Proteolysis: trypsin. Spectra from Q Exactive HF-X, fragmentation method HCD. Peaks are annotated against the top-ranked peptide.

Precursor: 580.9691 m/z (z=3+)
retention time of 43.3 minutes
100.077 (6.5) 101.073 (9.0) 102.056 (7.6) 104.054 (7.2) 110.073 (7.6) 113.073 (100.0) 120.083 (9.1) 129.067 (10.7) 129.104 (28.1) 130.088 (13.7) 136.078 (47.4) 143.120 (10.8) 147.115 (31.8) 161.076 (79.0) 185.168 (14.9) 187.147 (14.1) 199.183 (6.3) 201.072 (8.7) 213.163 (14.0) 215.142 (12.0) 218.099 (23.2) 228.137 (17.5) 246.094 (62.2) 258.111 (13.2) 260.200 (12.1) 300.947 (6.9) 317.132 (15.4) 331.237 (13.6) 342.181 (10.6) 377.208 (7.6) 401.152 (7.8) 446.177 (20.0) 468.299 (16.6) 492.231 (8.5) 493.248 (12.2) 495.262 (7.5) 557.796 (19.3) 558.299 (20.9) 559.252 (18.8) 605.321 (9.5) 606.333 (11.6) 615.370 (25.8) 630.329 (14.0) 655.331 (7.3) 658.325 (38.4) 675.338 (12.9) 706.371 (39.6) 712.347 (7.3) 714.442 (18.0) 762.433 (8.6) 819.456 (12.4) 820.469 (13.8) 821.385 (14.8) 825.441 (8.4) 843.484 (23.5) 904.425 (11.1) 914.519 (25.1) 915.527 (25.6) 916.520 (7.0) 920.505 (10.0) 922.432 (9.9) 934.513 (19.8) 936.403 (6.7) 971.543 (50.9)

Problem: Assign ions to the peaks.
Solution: 147.12 = y1, 377.21 = y3, 492.23 = y4, 605.32 = y5, 706.37 = y6, 819.46 = y7, 920.51 = y8, 559.25 = b5, 658.33 = b6, 821.39 = b7, 922.43 = b8, 129.10 = y1-18, 130.09 = y1-17, 904.43 = b8-18, 630.33 = a6, 102.06 = E immonium, 136.08 = Y immonium

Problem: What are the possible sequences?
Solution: RESEGVYTITLDTEK, very strong, 99%
Probable second peptide in the scan: LNNITITGGMK (2+), giving 228.14 = b2, 342.18 = b3, 493.25 = y5, 606.33 = y6, 820.47 = y8, 934.51 = y9